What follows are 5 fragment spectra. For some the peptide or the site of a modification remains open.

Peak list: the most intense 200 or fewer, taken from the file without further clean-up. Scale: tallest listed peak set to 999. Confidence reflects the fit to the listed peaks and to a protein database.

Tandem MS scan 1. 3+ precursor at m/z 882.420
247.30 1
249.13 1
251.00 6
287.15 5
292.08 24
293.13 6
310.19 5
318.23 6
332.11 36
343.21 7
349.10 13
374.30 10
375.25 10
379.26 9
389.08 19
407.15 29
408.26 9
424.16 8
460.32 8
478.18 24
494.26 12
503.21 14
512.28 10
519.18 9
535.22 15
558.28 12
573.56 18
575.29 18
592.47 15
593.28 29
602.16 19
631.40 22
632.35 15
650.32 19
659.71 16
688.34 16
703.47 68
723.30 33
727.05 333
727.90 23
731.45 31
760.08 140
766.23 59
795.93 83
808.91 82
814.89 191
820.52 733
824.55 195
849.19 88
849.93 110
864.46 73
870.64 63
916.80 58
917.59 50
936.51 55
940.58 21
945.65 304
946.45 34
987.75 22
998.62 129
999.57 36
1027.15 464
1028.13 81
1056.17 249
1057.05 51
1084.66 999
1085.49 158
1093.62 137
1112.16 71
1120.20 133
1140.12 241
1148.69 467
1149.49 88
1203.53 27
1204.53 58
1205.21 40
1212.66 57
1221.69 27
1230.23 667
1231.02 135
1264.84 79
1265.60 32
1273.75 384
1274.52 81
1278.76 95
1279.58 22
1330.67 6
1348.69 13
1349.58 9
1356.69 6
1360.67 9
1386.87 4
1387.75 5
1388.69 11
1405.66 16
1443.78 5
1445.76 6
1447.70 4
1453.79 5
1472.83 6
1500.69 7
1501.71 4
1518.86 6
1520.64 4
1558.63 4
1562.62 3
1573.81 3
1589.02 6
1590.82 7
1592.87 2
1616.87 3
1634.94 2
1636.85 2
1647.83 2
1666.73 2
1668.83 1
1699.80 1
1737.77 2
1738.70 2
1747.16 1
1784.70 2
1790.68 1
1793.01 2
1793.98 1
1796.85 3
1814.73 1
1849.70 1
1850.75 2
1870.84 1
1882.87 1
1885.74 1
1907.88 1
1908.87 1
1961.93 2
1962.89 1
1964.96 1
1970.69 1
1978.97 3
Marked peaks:
- 1084.66: y18^2
- 820.52: y20^3
- 1230.23: y20^2
- 1148.69: y19^2
- 1027.15: y17^2
- 1273.75: y21^2
- 945.65: y16^2
- 824.55: y14^2
- 760.08: y13^2
- 998.62: b8
- 703.47: y12^2
- 766.23: y19^3
- 1212.66: a10
- 936.51: y16-18^2
- 999.57: b8 M+1
- 332.11: b3-18
- 593.28: b5
- 1203.53: y10
- 478.18: b4
Hits:
1) VSYQDYEIEISDASEVEK(cam)EINK: low
2) VSYQDYEIEISDASEVE(cam)KEINK: very low
The doubt is over which residue is modified.

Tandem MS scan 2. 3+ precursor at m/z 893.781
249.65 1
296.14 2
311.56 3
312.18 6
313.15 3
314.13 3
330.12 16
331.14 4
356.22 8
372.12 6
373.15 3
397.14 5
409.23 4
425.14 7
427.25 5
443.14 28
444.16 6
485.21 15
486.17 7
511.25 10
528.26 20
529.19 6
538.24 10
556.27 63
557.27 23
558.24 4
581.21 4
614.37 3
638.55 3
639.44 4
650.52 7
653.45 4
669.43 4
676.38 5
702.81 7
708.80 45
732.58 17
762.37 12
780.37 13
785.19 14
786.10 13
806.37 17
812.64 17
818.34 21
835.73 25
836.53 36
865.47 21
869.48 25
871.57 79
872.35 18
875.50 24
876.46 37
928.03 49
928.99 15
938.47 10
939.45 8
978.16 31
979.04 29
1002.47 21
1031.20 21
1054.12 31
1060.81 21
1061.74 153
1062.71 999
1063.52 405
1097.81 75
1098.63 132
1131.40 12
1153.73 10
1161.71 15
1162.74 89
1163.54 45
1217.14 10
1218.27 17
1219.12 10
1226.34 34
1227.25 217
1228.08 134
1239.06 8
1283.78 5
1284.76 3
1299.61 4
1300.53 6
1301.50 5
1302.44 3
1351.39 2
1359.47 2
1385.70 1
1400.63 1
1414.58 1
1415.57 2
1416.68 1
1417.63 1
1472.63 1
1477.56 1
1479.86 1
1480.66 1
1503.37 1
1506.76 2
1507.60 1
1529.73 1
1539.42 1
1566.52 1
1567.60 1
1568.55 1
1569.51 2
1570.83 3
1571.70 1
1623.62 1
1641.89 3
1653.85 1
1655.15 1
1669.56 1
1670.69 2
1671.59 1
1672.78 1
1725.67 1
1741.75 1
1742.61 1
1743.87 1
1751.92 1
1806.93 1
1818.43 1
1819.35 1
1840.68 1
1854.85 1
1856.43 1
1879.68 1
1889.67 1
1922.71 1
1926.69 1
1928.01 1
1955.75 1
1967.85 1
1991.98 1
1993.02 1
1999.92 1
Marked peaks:
- 1062.71: y19^2
- 1227.25: y22^2
- 1162.74: y21^2
- 556.27: b5
- 928.03: y16^2
- 708.80: y19^3
- 835.73: y14^2
- 557.27: b5 M+1
Hits:
1) IIEEAPATIATPAVFEHM(ox)EQC(cam)AVK(+8): high
Modified residues: oxidation on M18, carbamidomethylation on C21 and a heavy SILAC label on K24
Elemental formula: C111[13C]6H187N27[15N]2O38S2
From protein: Acetyl-CoA carboxylase 1 (ACACA, Q13085)
Residues: 387-410

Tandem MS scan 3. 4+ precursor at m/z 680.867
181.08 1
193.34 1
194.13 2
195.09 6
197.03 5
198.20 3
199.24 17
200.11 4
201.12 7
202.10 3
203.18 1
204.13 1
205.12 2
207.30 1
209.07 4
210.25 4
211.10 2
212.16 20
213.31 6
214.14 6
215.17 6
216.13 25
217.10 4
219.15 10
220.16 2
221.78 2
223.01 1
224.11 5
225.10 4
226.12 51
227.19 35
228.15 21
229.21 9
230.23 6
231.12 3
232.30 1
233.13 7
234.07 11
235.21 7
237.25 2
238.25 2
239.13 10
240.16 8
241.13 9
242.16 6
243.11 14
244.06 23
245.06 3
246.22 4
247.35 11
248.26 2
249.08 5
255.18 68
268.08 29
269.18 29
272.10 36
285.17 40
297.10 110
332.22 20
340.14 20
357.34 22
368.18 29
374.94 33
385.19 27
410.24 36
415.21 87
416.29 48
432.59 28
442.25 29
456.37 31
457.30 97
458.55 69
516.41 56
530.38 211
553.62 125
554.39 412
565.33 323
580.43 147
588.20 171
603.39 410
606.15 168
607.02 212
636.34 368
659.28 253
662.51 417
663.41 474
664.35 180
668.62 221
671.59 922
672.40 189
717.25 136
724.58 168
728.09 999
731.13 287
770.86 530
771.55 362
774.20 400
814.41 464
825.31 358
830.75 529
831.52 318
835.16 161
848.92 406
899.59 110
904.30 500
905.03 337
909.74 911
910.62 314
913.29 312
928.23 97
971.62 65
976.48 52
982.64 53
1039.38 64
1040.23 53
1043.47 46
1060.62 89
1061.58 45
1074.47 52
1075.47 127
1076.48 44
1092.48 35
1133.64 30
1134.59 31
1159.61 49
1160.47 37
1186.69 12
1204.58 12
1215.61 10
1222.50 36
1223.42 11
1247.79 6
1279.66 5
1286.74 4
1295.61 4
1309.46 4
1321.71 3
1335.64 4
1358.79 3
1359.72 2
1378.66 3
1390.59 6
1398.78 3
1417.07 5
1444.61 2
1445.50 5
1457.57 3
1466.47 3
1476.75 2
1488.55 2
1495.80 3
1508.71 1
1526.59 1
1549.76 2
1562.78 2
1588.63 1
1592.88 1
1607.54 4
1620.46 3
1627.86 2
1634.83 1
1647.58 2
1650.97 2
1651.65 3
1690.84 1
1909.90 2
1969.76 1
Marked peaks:
- 830.75: b15^2
- 904.30: b16^2
- 814.41: y7
- 554.39: b15^3
- 603.39: b16^3
- 774.20: b14^2
- 636.34: b17^3
- 913.29: y8
- 731.13: b20^3
- 530.38: y4
- 717.25: b13^2
- 899.59: b8-17
- 457.30: y8^2
- 1060.62: y9
- 982.64: b18^2
- 1043.47: y9-17
- 1061.58: y9 M+1
Hits:
1) K(+8)QK(+8)VEGTEPTTAFNLFVGNLNFNK(+8): very high
Modified residues: a heavy SILAC label on K1, a heavy SILAC label on K3 and a heavy SILAC label on K24
Elemental formula: C104[13C]18H190N26[15N]6O37
From protein: Nucleolin (NCL, P19338)
Residues: 295-318

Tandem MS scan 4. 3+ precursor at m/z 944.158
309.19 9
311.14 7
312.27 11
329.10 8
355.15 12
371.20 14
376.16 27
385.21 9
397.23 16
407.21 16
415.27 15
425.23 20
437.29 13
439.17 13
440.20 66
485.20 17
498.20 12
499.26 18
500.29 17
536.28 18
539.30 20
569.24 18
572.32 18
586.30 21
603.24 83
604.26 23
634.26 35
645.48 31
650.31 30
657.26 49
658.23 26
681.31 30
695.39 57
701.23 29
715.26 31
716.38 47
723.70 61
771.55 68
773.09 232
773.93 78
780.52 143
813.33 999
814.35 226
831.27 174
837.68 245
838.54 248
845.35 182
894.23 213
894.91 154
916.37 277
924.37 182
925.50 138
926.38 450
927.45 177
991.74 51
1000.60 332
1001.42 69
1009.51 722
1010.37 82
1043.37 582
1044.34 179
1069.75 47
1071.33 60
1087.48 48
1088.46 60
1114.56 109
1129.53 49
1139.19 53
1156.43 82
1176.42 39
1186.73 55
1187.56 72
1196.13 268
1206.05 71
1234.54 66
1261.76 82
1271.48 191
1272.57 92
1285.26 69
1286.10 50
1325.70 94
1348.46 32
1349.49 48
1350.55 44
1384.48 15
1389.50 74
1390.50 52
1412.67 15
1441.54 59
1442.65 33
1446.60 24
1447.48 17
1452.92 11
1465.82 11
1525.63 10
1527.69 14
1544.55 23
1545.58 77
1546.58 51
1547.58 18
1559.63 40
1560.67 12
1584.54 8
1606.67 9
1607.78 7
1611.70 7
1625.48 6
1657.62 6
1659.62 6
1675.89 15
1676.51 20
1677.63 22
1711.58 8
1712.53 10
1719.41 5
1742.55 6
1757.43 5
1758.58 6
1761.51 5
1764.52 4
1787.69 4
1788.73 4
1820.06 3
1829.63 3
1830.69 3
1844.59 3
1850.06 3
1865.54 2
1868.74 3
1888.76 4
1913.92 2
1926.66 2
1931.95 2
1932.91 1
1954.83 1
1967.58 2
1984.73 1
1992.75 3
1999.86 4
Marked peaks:
- 813.33: y6
- 1009.51: b18^2
- 1043.37: y8
- 1000.60: b18-18^2
- 1196.13: b21^2
- 837.68: b15^2
- 814.35: y6 M+1
- 894.23: b16^2
- 1271.48: y10
- 924.37: y7-18
- 1044.34: y8 M+1
- 780.52: b14^2
- 925.50: y7-18 M+1
- 1114.56: b20^2
- 1325.70: b23^2
- 603.24: y4
- 1261.76: b22^2
- 1156.43: y9
- 1389.50: b12
- 440.20: y3
- 723.70: b13^2
- 1441.54: y12
- 695.39: b12^2
- 1390.50: b12 M+1
- 657.26: b6
- 1087.48: y18^2
- 716.38: y5
- 1559.63: b14
- 1176.42: b10
- 1442.65: y12 M+1
- 376.16: b3
- 658.23: b6 M+1
- 1446.60: b13
- 604.26: y4 M+1
- 586.30: b5
- 1447.48: b13 M+1
- 1560.67: b14 M+1
Hits:
1) FIDPLAK(+4)EEENVGIDITEPLYMQR(+6): very high
Modified residues: a SILAC label on K7 and a heavy SILAC label on R24
Elemental formula: C120[13C]6H194[2H]4N30O41S
From protein: DNA replication licensing factor MCM4 (MCM4, P33991)
Residues: 173-196

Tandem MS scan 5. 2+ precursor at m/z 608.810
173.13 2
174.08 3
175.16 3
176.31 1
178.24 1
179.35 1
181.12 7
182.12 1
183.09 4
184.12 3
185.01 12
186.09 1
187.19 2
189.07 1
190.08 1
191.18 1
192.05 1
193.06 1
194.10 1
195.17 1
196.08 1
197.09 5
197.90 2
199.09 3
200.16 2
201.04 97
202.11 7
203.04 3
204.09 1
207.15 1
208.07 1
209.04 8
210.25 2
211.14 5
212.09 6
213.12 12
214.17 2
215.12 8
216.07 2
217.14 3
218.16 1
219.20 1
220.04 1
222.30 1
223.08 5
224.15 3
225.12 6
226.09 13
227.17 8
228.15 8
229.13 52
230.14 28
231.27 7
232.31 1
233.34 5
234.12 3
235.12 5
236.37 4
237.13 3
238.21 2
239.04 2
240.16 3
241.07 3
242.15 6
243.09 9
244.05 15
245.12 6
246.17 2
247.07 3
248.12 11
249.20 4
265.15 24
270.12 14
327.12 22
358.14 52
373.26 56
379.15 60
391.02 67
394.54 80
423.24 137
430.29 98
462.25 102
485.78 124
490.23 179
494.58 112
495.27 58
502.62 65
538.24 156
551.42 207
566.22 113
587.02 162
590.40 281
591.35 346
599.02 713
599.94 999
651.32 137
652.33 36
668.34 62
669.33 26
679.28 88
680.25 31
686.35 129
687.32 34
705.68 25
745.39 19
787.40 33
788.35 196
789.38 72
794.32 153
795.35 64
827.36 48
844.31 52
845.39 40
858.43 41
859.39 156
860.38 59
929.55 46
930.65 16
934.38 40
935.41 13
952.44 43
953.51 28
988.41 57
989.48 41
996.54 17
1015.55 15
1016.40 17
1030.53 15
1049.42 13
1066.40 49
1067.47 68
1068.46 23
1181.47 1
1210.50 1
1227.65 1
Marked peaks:
- 599.94: precursor-18^2
- 551.42: y10^2
- 788.35: y7
- 538.24: y5
- 859.39: y8
- 794.32: b7
- 651.32: y6
- 423.24: y4
- 485.78: y9-18^2
- 566.22: b5
- 494.58: y9^2
- 430.29: y8^2
- 201.04: a2
- 679.28: b6
- 789.38: y7 M+1
- 795.35: b7 M+1
- 860.38: y8 M+1
- 988.41: y9
- 229.13: b2
- 358.14: b3
- 1066.40: b10
- 952.44: b9
- 989.48: y9 M+1
- 934.38: b9-18
- 652.33: y6 M+1
- 680.25: b6 M+1
- 953.51: b9 M+1
- 265.15: y2
- 935.41: b9-18 M+1
Hits:
1) DLEAHIDSANK(+4): very high
Modified residues: a SILAC label on K11
Elemental formula: C50H77[2H]4N15O20
From protein: Myosin-9 (MYH9, P35579)
Residues: 1621-1631

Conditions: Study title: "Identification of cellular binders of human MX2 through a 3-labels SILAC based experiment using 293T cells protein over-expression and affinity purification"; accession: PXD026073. Sample: Homo sapiens. SILAC-labelled 293T cells transfected with tagged constructs; streptavidin affinity purification; pooled samples on SDS-PAGE, in-gel trypsin digestion; nanoLC C18 reversed phase, Orbitrap Velos Pro, data-dependent Top20 CID. Protease used: trypsin. Mass spectrometer: LTQ Orbitrap Velos. MS2 resolution: low (0.5 m/z tolerance).